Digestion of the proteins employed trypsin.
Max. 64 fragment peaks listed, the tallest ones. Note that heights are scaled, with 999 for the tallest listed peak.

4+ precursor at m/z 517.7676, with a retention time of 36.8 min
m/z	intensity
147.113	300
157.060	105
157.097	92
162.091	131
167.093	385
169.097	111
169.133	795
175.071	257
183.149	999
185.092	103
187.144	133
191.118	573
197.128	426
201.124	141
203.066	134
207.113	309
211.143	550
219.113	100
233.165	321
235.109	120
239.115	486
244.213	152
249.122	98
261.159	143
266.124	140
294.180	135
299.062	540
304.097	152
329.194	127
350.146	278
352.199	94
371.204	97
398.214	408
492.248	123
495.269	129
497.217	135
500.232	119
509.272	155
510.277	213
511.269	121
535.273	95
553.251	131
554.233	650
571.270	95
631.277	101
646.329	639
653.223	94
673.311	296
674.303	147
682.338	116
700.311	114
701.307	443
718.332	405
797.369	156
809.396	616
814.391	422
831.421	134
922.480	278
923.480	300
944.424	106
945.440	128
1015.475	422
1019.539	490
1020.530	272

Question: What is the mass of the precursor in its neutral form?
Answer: Take the m/z, subtract 1.00728, multiply what remains by 4, and you get 2067.041 Da.

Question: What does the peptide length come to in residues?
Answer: 17 residues long.

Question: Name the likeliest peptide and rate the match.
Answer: QTHFGFLFAPLYHQSFK - very strong

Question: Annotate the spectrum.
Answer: 147.11 [y1], 294.18 [y2], 350.15 [b3-NH3], 492.25 [y4-NH3], 497.22 [b4-NH3], 509.27 [y4], 510.28 [y8^2], 511.27 [PLYH internal], 553.25 [b5-H2O], 554.23 [b5-NH3], 571.27 [b5], 646.33 [y5], 700.31 [b6-H2O], 701.31 [b6-NH3], 718.33 [b6], 809.40 [y6], 814.39 [b7-NH3], 831.42 [b7], 922.48 [y7], 923.48 [y7 isotope], 1019.54 [y8]

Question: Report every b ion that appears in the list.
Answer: b5, b6 and b7.